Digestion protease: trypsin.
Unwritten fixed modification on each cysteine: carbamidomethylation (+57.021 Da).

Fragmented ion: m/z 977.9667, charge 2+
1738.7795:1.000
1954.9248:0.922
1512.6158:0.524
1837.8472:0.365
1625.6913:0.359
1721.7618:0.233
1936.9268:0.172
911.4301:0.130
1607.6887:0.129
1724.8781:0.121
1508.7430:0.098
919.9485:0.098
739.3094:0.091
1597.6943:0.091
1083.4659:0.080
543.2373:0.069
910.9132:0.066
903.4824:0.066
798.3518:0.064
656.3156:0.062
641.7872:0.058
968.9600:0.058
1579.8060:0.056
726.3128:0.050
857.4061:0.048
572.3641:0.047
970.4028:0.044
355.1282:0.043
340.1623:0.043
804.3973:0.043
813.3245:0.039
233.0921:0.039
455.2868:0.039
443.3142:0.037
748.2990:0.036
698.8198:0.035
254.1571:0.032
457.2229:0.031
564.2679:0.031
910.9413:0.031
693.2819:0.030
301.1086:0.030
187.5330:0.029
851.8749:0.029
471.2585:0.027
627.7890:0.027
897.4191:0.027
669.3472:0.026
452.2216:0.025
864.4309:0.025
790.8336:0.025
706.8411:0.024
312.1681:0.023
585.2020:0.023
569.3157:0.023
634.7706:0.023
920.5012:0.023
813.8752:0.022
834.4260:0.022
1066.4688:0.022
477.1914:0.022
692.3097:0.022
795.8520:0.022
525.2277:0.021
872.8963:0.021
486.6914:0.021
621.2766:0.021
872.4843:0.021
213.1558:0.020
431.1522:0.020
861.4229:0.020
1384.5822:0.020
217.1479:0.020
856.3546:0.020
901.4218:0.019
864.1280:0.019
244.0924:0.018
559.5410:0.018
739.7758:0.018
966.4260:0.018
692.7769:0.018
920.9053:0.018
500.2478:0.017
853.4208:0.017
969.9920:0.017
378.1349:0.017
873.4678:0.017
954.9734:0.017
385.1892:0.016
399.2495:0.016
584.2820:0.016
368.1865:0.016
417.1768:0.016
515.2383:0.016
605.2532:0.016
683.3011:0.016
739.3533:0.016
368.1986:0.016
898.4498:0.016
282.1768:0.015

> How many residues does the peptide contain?
A total of 17 residues.

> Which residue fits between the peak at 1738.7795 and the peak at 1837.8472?
Observed 99.0677, residue mass 99.0684, matched to valine (V).

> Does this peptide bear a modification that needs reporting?
No.

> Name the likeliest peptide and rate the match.
DDPRNQDEIGENELLVV
Chance of being right: 0.99

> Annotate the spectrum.
- 244.09: internal QD
- 455.29: internal ELLV
- 572.36: y(5)
- 726.31: b(6)
- 748.30: b(13)-NH3 2+
- 910.91: b(16)-NH3 2+
- 968.96: prec-H2O 2+
- 1083.47: b(9)
- 1512.62: b(13)
- 1597.69: a(14)
- 1607.69: b(14)-H2O
- 1625.69: b(14)
- 1721.76: b(15)-NH3
- 1724.88: y(15)
- 1738.78: b(15)
- 1837.85: b(16)
- 1954.92: prec

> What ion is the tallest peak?
The ion b(15) accounts for m/z 1738.7795: the first 15 residues (DDPRNQDEIGENELL), charge 1+.

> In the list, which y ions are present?
y5 and y15.